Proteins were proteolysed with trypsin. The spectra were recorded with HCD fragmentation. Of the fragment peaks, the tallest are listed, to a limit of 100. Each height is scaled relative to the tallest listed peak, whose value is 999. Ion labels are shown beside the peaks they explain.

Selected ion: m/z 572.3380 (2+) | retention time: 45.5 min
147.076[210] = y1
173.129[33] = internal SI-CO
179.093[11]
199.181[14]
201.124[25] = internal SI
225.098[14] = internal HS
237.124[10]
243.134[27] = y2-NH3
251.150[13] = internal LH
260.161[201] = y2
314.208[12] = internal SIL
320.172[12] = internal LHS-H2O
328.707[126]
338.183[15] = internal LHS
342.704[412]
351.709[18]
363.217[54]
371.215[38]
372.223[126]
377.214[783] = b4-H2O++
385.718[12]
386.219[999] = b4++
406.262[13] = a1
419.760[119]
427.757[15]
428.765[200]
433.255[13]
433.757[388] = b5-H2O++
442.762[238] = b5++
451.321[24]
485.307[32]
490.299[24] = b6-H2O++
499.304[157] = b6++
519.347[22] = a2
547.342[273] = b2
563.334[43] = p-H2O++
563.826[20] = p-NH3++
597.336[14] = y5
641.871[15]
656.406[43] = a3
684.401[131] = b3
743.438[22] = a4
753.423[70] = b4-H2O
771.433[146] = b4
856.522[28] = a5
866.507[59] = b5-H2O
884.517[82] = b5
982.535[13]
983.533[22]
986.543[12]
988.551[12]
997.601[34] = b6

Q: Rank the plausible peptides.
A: [+304.2071]-ELHSILQ (prob. 90%)

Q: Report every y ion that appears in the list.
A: y1, y2 and y5.